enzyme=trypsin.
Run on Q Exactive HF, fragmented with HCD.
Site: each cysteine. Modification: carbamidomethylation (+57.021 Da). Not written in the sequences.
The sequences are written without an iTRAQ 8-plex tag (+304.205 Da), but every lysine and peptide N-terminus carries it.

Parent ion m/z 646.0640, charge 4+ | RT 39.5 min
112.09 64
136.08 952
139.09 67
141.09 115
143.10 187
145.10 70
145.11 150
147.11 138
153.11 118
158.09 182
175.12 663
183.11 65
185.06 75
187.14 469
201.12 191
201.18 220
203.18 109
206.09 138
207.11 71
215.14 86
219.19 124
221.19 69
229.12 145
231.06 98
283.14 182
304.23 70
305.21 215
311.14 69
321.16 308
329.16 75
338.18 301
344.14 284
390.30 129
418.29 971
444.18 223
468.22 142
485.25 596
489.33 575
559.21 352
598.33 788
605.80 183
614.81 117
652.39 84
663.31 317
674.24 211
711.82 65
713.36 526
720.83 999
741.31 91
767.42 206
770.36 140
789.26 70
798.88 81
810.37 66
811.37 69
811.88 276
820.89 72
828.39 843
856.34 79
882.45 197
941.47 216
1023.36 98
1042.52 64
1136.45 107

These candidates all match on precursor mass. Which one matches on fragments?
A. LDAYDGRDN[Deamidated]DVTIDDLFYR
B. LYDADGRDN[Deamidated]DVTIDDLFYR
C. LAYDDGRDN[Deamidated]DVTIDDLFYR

Best fit: C

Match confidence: 0.98
Matched peaks:
112.09  imm. R-17
136.08  imm. Y
158.09  y_1-17
175.12  y_1
183.11  internal VT-18
187.14  internal TI-28
201.12  internal VT
215.14  internal TI
229.12  internal ID
231.06  internal DD
283.14  internal FY-28
311.14  internal FY
321.16  y_2-17
329.16  internal DGR
338.18  y_2
344.14  internal IDD
390.30  a_1
418.29  b_1
444.18  internal DDGR
468.22  y_3-17
485.25  y_3
489.33  b_2
598.33  y_4
605.80  b_8^2
652.39  b_3
663.31  b_9^2
711.82  b_10-18^2
713.36  y_5
720.83  b_10^2
767.42  b_4
770.36  b_11^2
810.37  y_6-18
811.37  y_6-18 isotope
811.88  b_12-18^2
820.89  b_12^2
828.39  y_6
882.45  b_5
941.47  y_7
1042.52  y_8